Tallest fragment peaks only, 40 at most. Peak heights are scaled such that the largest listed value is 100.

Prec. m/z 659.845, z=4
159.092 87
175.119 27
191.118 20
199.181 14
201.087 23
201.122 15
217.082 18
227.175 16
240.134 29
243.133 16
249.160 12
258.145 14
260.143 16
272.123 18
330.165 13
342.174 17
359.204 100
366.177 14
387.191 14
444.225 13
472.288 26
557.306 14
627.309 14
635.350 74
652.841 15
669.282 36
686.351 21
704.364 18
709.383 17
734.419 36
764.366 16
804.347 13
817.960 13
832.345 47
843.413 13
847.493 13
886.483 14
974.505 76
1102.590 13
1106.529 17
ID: EKEVAFWSELLAMKPLHAGHTEL (prob. 90%)
Modified residues: none | Chemical formula: C121H186N30O34S | Calculated mass: 2635.3468 Da | Intensity explained: 36% | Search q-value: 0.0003 | Protein's organism: Rattus norvegicus | Precursor neutral mass: 2635.351 Da | Order taken from the database: E1-K2, V4-F6, W7-L10, A12-M13, P15-L16, A18-L23
Annotation:
mz,ion
627.309,y6
764.366,y7 +H
974.505,y9 +PL
1102.590,y10 +K
652.841,y12(2+) +AM
709.383,y13(2+) +L
258.145,b2 +EK
387.191,b3 +E
704.364,b6 +VAF
243.133,y2-H2O
240.134,b2-H2O
686.351,b6-H2O
330.165,int SEL
159.092,Imm-W

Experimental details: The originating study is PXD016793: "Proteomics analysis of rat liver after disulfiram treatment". Biological source: Rattus norvegicus. Experimental condition: strain: Sprague-Dawley; material: liver; treatment: disulfiram; dose: 100 mg/kg body weight; medium: standard diet; time: 12 weeks. Enzyme used for proteolysis: trypsin. Instrument: Q Exactive, HCD.